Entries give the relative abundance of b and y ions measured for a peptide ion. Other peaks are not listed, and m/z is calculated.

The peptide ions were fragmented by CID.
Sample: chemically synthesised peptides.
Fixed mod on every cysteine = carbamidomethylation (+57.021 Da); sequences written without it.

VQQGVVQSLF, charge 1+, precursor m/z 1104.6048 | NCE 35
356.193;2 b_3
366.202;1 y_3
413.214;2 b_4
494.261;7 y_4
512.283;15 b_5
593.329;10 y_5
611.351;18 b_6
692.398;2 y_6
739.410;19 b_7
749.419;2 y_7
826.442;15 b_8
877.478;18 y_8
939.526;100 b_9
1005.536;1 y_9

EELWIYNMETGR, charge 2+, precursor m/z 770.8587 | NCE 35
232.140;1 y_2
259.092;4 b_2
333.188;7 y_3
354.161;4 y_6^2
372.177;9 b_3
435.692;1 y_7^2
462.231;11 y_4
492.234;1 y_8^2
558.256;14 b_4
585.274;7 y_9^2
593.271;11 y_5
641.816;13 y_10^2
671.340;22 b_5
706.337;3 y_11^2
707.314;31 y_6
834.403;7 b_6
870.377;100 y_7
948.446;3 b_7
983.461;64 y_8
1079.487;4 b_8
1169.541;24 y_9
1208.529;4 b_9
1282.625;5 y_10
1309.577;3 b_10
1366.598;1 b_11
1411.667;1 y_11

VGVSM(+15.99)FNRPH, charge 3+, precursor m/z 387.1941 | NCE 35
127.068;1 y_2^2
156.077;1 y_1
157.097;8 b_2
205.119;1 y_3^2
253.130;2 y_2
256.166;2 b_3
262.140;1 y_4^2
335.675;6 y_5^2
343.198;1 b_4
409.192;4 y_6^2
409.231;4 y_3
490.233;1 b_5
502.243;44 y_8^2
502.753;44 b_9^2
523.274;4 y_4
530.753;100 y_9^2
637.301;1 b_6
670.342;1 y_5
751.344;1 b_7
817.377;1 y_6
904.409;1 y_7
907.445;1 b_8

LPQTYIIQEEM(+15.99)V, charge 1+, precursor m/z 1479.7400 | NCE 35
523.207;1 y_4
603.314;13 b_5
651.265;8 y_5
716.398;68 b_6
764.349;20 y_6
829.482;43 b_7
877.434;15 y_7
957.540;41 b_8
1040.497;7 y_8
1086.583;62 b_9
1141.545;9 y_9
1215.626;100 b_10
1269.603;8 y_10
1362.661;59 b_11
1366.656;17 y_11

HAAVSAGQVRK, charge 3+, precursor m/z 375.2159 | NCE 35
140.574;1 b_3^2
147.113;17 y_1
152.111;2 y_2^2
209.103;37 b_2
265.674;11 y_4^2
269.143;4 b_6^2
280.140;5 b_3
294.185;30 y_5^2
297.653;23 b_7^2
303.214;20 y_2
329.703;34 y_6^2
361.683;7 b_8^2
379.209;3 b_4
402.282;26 y_3
411.217;4 b_9^2
422.754;14 y_8^2
458.272;67 y_9^2
466.241;26 b_5
489.267;52 b_10^2
493.791;100 y_10^2
530.341;18 y_4
537.278;12 b_6
587.362;31 y_5
594.299;14 b_7
658.399;4 y_6
722.358;4 b_8
745.432;2 y_7

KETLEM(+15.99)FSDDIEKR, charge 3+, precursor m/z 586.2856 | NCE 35
175.119;3 y_1
180.100;1 b_3^2
258.145;2 b_2
273.174;6 y_4^2
301.163;1 b_5^2
303.214;22 y_2
330.687;13 y_5^2
359.193;2 b_3
374.681;3 b_6^2
388.201;3 y_6^2
432.257;20 y_3
448.215;1 b_7^2
472.277;5 b_4
491.731;4 b_8^2
505.251;8 y_8^2
545.341;9 y_4
549.245;2 b_9^2
578.769;9 y_9^2
601.319;6 b_5
606.758;2 b_10^2
643.290;9 y_10^2
660.367;12 y_5
663.300;2 b_11^2
699.832;9 y_11^2
727.821;8 b_12^2
748.355;10 b_6
750.356;58 y_12^2
775.394;17 y_6
791.869;1 b_13^2
814.877;100 y_13^2
862.427;12 y_7
895.423;4 b_7
982.455;1 b_8
1009.495;5 y_8
1097.482;4 b_9
1156.530;1 y_9
1212.509;4 b_10
1285.573;1 y_10
1325.593;1 b_11
1454.635;1 b_12

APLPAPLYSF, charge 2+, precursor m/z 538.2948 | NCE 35
166.086;6 y_1
169.097;1 b_2
253.118;10 y_2
282.181;2 b_3
379.234;1 b_4
416.182;5 y_3
450.271;80 b_5
529.266;24 y_4
547.324;1 b_6
626.318;100 y_5
660.408;6 b_7
697.356;1 y_6
794.408;2 y_7
823.471;20 b_8
910.503;17 b_9
1004.545;1 y_9

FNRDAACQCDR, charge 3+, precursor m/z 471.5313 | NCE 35
175.119;12 y_1
225.592;3 y_3^2
262.119;4 b_2
267.127;3 b_4^2
290.146;18 y_2
302.646;5 b_5^2
338.164;16 b_6^2
369.637;74 y_5^2
405.155;19 y_6^2
418.179;41 b_7^2
418.220;41 b_3
440.674;7 y_7^2
450.177;80 y_3
482.209;14 b_8^2
498.187;1 y_8^2
533.247;11 b_4
562.224;9 b_9^2
576.238;16 y_9^2
578.235;100 y_4
604.284;19 b_5
619.737;24 b_10^2
633.259;29 y_10^2
675.321;55 b_6
738.266;47 y_5
809.303;6 y_6
835.352;7 b_7
880.340;1 y_7
963.410;1 b_8
995.367;1 y_8

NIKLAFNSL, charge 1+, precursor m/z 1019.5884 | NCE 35
333.177;2 y_3
356.229;8 b_3
469.313;57 b_4
480.245;3 y_4
540.350;56 b_5
551.282;2 y_5
664.366;25 y_6
687.419;89 b_6
792.461;100 y_7
801.462;44 b_7
888.494;64 b_8
905.545;14 y_8

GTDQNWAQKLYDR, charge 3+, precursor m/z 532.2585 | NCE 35
159.076;2 b_2
175.119;2 y_1
227.108;1 y_3^2
274.103;1 b_3
290.146;3 y_2
347.698;7 y_5^2
402.162;3 b_4
411.727;4 y_6^2
447.246;12 y_7^2
453.209;20 y_3
515.241;7 b_9^2
516.205;3 b_5
540.285;8 y_8^2
566.293;4 y_4
571.783;8 b_10^2
597.307;21 y_9^2
653.315;4 b_11^2
661.336;18 y_10^2
694.388;1 y_5
702.284;4 b_6
710.828;7 b_12^2
718.849;100 y_11^2
769.373;1 y_12^2
773.321;1 b_7
822.447;1 y_6
893.484;1 y_7
901.380;2 b_8
1029.475;1 b_9
1142.559;1 b_10